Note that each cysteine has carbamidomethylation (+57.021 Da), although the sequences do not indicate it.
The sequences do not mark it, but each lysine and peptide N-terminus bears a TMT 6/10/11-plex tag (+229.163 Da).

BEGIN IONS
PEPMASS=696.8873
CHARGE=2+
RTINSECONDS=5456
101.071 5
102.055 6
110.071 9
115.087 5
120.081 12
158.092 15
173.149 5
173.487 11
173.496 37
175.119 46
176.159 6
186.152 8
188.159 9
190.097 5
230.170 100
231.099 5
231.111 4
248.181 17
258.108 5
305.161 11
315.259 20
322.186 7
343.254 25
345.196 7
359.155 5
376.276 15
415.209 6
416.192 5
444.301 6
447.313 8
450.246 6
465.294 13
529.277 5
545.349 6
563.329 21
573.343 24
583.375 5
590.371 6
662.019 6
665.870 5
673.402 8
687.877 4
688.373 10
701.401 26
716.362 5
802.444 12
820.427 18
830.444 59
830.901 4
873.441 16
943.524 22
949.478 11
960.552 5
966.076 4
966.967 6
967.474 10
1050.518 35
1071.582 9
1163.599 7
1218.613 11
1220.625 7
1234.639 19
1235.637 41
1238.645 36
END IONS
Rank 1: LTEQELQFR
Assignment confidence: confident
PTMs: only the fixed ones | Formula: C59[13C]4H102N15[15N]O19 | Monoisotopic mass: 1391.7612 Da | Precursor error: -0.8 ppm | Share of listed intensity explained: 59% | Bonds covered: 8 of 8 | Residues whose order the peaks leave open: none
Fragment annotation: 230.170 is whole tag, 830.444 is b5, 175.119 is y1, 1050.518 is y8, 701.401 is b4, 343.254 is b1, 573.343 is b3, 943.524 is b6, 563.329 is y4, 315.259 is a1, 820.427 is y6, 158.092 is y1-17, 120.081 is imm(F), 802.444 is a5, 305.161 is y2-17, 949.478 is y7, 688.373 is p-17^2, 1071.582 is b7, 673.402 is a4, 322.186 is y2, 450.246 is y3, 545.349 is a3, 444.301 is b2, 102.055 is imm(E), 258.108 is int. EQ, 101.071 is imm(Q), 231.099 is int. TE, 359.155 is int. TEQ, 687.877 is p-18^2

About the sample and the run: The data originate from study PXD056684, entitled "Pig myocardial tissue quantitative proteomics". Source species: Sus scrofa domesticus. The digest was prepared with trypsin. These are HCD spectra acquired on Orbitrap Fusion.